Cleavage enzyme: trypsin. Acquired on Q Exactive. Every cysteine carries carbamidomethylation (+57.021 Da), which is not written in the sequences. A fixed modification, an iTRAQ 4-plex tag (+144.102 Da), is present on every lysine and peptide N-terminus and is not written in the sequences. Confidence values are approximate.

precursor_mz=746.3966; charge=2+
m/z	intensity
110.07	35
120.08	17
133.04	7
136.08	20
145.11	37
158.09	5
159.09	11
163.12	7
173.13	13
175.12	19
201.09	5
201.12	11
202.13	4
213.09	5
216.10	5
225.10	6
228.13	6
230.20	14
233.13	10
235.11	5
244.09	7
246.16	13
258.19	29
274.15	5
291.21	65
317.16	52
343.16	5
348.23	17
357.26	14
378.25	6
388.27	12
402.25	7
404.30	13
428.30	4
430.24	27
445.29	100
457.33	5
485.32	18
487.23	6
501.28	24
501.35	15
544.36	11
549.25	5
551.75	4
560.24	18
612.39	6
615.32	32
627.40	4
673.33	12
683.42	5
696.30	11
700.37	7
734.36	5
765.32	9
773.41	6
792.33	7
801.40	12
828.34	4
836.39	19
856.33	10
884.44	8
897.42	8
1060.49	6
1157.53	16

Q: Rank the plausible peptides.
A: GDLANWM[+15.9949]VPGK
How sure: almost certain, 99%

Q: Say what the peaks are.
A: y1 at 291.21, y2 at 348.23, y3 at 445.29, y4 at 544.36, b1 at 202.13, b2 at 317.16, b3 at 430.24, b4 at 501.28, b5 at 615.32, b6 at 801.40, y5-CH4SO at 627.40, b7-CH4SO at 884.44, a3 at 402.25, a6 at 773.41, Imm-W at 159.09, tag ion at 145.11

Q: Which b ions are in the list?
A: b1, b2, b3, b4, b5 and b6.

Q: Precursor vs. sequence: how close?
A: Calculation gives m/z 746.3970, hence an error of -0.6 ppm.